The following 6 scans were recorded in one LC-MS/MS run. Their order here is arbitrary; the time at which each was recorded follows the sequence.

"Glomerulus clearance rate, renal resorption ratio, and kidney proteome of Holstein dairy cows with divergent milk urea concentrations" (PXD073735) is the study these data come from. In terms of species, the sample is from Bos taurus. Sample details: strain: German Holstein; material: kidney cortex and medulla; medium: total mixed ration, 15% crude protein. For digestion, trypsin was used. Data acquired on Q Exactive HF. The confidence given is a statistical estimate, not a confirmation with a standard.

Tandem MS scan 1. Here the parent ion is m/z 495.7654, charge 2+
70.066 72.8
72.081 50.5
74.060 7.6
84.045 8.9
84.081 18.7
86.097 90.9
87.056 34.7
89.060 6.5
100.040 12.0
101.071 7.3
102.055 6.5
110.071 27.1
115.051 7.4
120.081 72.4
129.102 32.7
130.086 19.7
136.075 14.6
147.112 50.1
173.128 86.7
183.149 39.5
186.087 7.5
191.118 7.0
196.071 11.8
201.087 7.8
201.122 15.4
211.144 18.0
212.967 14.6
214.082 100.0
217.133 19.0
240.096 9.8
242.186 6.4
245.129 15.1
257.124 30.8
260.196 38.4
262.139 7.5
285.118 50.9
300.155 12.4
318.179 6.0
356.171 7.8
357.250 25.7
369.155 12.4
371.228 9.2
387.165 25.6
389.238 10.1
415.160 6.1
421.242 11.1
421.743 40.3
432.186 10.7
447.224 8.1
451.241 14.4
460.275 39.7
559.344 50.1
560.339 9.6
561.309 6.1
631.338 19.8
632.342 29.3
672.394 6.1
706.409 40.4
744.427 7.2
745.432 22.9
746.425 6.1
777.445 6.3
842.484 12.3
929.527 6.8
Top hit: [Formyl]-ANAFVAELK
Confidence: 0.90
Lower-ranked matches: n/a
Labelled peaks: 214.082 (b2) | 86.097 (L/I immonium) | 120.081 (F immonium) | 285.118 (b3) | 72.081 (V immonium) | 147.112 (y1) | 559.344 (y5) | 706.409 (y6) | 460.275 (y4) | 260.196 (y2) | 87.056 (N immonium) | 129.102 (y1-H2O) | 257.124 (a3) | 130.086 (y1-NH3) | 84.081 (K-NH3 immonium) | 300.155 (internal-VAE) | 100.040 (b1) | 196.071 (b2-H2O) | 432.186 (b4) | 389.238 (y3) | 371.228 (y3-H2O) | 84.045 (E-H2O immonium) | 447.224 (internal-FVAE) | 201.087 (internal-AE) | 186.087 (a2) | 102.055 (E immonium) | 242.186 (y2-H2O) | 777.445 (y7) | 415.160 (b4-NH3) | 318.179 (internal-AFV)
Retention time: 69.8 min

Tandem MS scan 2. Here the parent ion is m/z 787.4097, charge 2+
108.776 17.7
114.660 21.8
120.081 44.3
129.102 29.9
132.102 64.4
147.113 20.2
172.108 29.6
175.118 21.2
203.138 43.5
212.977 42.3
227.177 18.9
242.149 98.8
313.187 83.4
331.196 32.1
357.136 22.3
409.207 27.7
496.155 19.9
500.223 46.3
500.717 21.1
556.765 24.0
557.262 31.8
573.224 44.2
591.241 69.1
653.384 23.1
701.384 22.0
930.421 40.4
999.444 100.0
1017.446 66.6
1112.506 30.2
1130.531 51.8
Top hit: SPGDYAPLESILQAL
Confidence: 0.99
Lower-ranked matches: n/a
Labelled peaks: 999.444 (b10-H2O) | 242.149 (internal-LQ) | 313.187 (y3-H2O) | 591.241 (b6) | 1017.446 (b10) | 132.102 (y1) | 1130.531 (b11) | 573.224 (b6-H2O) | 203.138 (y2) | 930.421 (b9) | 331.196 (y3) | 1112.506 (b11-H2O) | 653.384 (internal-PLESIL) | 357.136 (b4)
Retention time: 89.2 min

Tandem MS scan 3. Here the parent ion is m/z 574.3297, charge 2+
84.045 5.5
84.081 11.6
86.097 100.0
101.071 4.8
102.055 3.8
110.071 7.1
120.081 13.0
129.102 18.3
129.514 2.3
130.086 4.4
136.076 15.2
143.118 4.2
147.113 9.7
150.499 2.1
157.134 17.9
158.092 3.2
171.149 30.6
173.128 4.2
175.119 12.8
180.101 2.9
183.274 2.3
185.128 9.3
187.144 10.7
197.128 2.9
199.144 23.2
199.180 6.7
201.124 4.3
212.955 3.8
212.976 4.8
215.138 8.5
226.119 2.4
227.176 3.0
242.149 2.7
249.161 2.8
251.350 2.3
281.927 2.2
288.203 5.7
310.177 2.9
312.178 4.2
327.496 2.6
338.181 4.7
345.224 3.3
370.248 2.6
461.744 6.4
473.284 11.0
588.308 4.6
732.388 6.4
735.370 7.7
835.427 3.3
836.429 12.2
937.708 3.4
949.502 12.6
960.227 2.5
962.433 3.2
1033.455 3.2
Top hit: VVITFN[Deamidated]QGLR
Confidence: 0.98
Lower-ranked matches: n/a
Labelled peaks: 86.097 (L/I immonium) | 171.149 (a2) | 199.144 (b2) | 120.081 (F immonium) | 175.119 (y1) | 949.502 (y8) | 836.429 (y7) | 473.284 (y4) | 187.144 (internal-IT-CO) | 215.138 (internal-IT) | 735.370 (y6) | 288.203 (y2) | 84.045 (Q-NH3 immonium) | 101.071 (Q immonium) | 588.308 (y5) | 345.224 (y3) | 158.092 (y1-NH3) | 197.128 (internal-IT-H2O)
Retention time: 63.6 min

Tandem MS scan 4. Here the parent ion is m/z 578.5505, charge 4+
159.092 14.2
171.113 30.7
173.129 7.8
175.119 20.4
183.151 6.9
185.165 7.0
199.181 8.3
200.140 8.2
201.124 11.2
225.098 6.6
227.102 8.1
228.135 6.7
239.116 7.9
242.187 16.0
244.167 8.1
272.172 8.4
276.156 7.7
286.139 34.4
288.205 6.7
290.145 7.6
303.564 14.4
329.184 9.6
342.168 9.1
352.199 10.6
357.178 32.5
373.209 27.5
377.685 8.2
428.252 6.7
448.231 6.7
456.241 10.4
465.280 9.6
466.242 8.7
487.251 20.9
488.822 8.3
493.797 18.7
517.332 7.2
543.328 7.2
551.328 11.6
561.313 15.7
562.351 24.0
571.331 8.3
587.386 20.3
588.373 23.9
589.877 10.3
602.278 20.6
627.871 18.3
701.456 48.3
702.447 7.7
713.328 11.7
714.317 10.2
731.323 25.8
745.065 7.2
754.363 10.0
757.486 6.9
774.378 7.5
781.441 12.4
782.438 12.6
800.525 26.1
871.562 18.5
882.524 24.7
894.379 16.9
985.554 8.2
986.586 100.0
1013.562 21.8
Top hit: IKPTRPIGLFMYYEN[Deamidated]NPEK
Confidence: 0.90
Lower-ranked matches: IKPTRPIGLFMYYENN[Deamidated]PEK (0.05)
Labelled peaks under the best match: 373.209 (y3) | 731.323 (y6) | 562.351 (b10²⁺) | 487.251 (y4) | 602.278 (y5) | 627.871 (b11²⁺) | 894.379 (y7) | 242.187 (b2) | 782.438 (b13-NH3²⁺) | 488.822 (b9²⁺) | 276.156 (y2)
Retention time: 88.1 min

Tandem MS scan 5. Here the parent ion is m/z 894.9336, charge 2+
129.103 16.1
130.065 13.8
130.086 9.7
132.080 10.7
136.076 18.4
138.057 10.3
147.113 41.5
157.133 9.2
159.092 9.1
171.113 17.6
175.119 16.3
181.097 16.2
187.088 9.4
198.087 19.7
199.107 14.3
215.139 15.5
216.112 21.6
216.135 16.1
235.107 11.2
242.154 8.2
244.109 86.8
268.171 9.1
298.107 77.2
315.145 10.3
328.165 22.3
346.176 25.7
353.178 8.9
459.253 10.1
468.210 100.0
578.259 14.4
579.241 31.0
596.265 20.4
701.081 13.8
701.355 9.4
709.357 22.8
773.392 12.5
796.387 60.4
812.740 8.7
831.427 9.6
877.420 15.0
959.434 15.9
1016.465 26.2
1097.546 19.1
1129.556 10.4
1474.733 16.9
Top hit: GWAPTFIGYSLQGLC[Trioxidation]K
Confidence: 0.90
Lower-ranked matches: n/a
Labelled peaks: 468.210 (y4) | 244.109 (b2) | 298.107 (y2) | 796.387 (y7) | 147.113 (y1) | 579.241 (y5-NH3) | 1016.465 (y9) | 346.176 (internal-PTF) | 709.357 (y6) | 328.165 (internal-PTF-H2O) | 216.112 (a2) | 596.265 (y5) | 136.076 (Y immonium) | 171.113 (internal-IG) | 1474.733 (y13) | 181.097 (internal-PT-H2O) | 129.103 (y1-H2O) | 199.107 (internal-PT) | 773.392 (b7) | 1129.556 (y10) | 315.145 (b3) | 130.086 (y1-NH3) | 159.092 (W immonium)
Retention time: 82.9 min

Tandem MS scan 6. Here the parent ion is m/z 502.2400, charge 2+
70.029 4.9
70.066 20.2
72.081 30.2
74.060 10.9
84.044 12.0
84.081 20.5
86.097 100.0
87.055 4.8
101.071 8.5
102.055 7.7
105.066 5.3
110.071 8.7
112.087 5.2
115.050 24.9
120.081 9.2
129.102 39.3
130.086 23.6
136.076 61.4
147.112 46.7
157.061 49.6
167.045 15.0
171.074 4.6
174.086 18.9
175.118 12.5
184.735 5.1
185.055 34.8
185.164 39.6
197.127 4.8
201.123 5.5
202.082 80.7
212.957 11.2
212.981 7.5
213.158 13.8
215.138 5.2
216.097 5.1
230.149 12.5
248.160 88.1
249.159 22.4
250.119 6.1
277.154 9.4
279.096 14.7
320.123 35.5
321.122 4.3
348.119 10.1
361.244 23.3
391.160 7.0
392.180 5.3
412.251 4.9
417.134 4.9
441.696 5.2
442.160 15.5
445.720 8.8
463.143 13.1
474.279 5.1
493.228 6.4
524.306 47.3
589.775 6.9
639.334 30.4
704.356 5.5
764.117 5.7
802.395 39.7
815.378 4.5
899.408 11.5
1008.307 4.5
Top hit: SNYDYLTK
Confidence: 0.99
Lower-ranked matches: n/a
Labelled peaks: 86.097 (L/I immonium) | 248.160 (y2) | 202.082 (b2) | 136.076 (Y immonium) | 524.306 (y4) | 147.112 (y1) | 802.395 (y6) | 129.102 (y1-H2O) | 185.055 (b2-NH3) | 639.334 (y5) | 130.086 (y1-NH3) | 361.244 (y3) | 249.159 (internal-YL-CO) | 84.081 (K-NH3 immonium) | 174.086 (a2) | 442.160 (internal-YDY) | 279.096 (internal-YD) | 463.143 (b4-NH3) | 230.149 (y2-H2O) | 899.408 (y7-NH3) | 74.060 (T immonium) | 348.119 (b3-NH3) | 277.154 (internal-YL) | 493.228 (internal-DYLT) | 392.180 (internal-DYL) | 215.138 (internal-LT) | 197.127 (internal-LT-H2O) | 87.055 (N immonium)
Retention time: 37.7 min